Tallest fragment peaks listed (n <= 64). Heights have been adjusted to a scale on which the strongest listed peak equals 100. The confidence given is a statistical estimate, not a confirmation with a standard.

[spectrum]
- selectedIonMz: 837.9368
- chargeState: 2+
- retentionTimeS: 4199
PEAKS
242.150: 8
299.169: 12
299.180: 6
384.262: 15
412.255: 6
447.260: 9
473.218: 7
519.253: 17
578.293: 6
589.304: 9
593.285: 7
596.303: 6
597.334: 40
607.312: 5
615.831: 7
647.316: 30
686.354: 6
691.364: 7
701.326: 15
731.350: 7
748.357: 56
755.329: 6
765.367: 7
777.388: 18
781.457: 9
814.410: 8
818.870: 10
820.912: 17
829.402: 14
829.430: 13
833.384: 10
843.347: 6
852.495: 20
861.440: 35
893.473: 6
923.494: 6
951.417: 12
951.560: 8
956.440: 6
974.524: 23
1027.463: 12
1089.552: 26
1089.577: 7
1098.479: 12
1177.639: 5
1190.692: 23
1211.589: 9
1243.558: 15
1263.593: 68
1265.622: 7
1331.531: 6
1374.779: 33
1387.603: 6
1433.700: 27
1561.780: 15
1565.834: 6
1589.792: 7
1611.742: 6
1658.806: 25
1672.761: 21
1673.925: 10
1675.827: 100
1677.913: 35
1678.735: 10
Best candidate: LQGIC(pam)DLLTQTENR
Estimated confidence: near certain, 99%
Competing matches: -
PTMs: propionamide on C5 | Molecular formula: C69H119N21O25S | Bonds covered: 9 of 13 | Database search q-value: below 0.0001 | Neutral mass: 1673.859 Da | Residues the ladder does not order: L1-Q2, T11-R14
Labelled peaks: 242.150 = b2, 299.169 = b3, 384.262 = a4, 412.255 = b4, 473.218 = QGIC(pam) internal, 519.253 = y4, 647.316 = y5, 701.326 = b6, 748.357 = y6, 814.410 = b7, 861.440 = y7, 974.524 = y8, 1089.552 = y9, 1263.593 = y10, 1433.700 = y12

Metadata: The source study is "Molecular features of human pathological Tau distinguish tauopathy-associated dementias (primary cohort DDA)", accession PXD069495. The specimen is from Homo sapiens. Experimental condition: material: cerebral cortex; clinical group: Alzheimer disease; extract: sarkosyl-insoluble fraction. Protease used: trypsin. Which instrument? timsTOF Pro.